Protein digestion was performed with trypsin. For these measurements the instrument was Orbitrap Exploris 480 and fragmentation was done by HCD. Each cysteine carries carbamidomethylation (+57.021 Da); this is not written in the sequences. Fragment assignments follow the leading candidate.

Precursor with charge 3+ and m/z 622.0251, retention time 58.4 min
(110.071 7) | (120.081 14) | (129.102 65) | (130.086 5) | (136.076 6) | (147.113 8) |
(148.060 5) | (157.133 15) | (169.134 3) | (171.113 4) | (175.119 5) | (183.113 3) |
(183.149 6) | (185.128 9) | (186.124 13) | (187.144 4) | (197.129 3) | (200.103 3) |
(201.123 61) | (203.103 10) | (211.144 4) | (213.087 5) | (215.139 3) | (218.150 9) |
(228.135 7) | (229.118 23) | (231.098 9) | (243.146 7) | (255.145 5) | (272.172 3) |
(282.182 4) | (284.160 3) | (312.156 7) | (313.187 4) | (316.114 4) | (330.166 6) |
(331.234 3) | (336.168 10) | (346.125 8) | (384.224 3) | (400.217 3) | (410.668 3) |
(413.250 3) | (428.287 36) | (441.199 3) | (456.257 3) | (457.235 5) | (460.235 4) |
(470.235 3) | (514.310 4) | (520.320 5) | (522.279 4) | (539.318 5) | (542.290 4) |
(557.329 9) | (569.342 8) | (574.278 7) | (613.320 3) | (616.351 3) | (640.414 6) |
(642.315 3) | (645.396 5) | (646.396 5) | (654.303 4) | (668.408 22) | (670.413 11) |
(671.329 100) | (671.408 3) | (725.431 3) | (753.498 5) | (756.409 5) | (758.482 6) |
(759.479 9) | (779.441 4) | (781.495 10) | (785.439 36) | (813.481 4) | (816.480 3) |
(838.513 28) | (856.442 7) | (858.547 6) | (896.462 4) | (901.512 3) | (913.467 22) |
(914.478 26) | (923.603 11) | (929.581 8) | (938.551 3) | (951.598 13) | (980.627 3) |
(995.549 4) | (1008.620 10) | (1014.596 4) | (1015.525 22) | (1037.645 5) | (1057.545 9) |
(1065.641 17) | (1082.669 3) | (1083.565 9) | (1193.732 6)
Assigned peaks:
y1 175.119
y2 272.172
y4 460.235
y5 574.278
y6 671.329
y6^2 336.168
y7^2 400.217
y8 856.442
y9 913.467
y9^2 457.235
y11 1083.565
y11^2 542.290
b2 185.128
b4 456.257
b5 569.342
b6 668.408
b7 781.495
b8 838.513
b9 951.598
b10 1008.620
b11 1065.641
b12 1193.732
y2-NH3 255.145
y6-NH3 654.303
a2 157.133
a6 640.414
a7 753.498
a9 923.603
a10 980.627
a11 1037.645
precursor-NH3^3 616.351
internal-GLG 228.135
internal-GGK 243.146
Candidates, best first:
- ALRDIVIGLGGKPNGMPR (99%)
Mods: none | Formula: C81H142N26O22S | Precursor error: +1.2 ppm | Explained intensity: 39% | Cleavages seen: 14 of 17 | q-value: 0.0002 | Residues whose order the peaks leave open: A1-L2, R3-D4, G15-M16
Likely co-fragmented peptide: DLTEDIEPIAK, charge 2, m/z 622.33; its peaks: y1 147.113, y2 218.150, b2 229.118, b3 330.166, y3 331.234, y4 428.287, y5 557.329, y6 670.413, y7 785.439, y8 914.478, y9 1015.525